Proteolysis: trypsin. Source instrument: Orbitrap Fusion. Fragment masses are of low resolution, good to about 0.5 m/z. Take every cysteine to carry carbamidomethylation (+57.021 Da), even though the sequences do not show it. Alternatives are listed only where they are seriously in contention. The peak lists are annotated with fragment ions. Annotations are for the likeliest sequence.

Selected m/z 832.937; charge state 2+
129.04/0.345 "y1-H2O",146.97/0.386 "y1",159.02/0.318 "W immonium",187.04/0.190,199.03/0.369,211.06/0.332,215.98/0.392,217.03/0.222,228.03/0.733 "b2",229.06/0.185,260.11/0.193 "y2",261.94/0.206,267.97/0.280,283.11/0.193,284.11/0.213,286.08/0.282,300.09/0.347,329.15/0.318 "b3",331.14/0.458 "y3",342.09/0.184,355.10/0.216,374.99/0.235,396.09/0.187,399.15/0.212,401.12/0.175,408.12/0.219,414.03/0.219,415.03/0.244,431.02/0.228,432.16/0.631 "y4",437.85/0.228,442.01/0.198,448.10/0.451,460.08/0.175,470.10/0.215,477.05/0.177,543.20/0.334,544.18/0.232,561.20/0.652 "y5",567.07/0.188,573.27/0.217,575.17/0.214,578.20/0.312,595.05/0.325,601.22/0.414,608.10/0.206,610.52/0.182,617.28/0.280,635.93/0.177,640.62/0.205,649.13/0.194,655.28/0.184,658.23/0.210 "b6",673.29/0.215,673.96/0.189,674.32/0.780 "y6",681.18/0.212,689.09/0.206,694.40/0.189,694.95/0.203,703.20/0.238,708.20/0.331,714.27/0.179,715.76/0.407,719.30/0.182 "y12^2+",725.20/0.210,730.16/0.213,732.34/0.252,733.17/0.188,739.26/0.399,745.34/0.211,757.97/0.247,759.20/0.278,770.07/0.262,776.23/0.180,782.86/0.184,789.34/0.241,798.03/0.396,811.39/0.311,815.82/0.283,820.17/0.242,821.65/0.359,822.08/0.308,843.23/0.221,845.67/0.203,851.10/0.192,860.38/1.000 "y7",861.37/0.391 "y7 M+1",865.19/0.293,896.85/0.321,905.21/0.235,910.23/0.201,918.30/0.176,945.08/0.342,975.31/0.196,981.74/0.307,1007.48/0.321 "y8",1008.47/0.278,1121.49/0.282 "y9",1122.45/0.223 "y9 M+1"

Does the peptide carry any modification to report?
Negative.

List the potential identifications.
{"LNTNTNFWLETAIK": 0.99}

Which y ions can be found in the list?
y1, y2, y3, y4, y5, y6, y7, y8, y9 and y12.

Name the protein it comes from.
Spermatogenesis-associated protein 20-like TRX domain-containing protein (Tery_0863, Q117Q5), residues 517 to 530.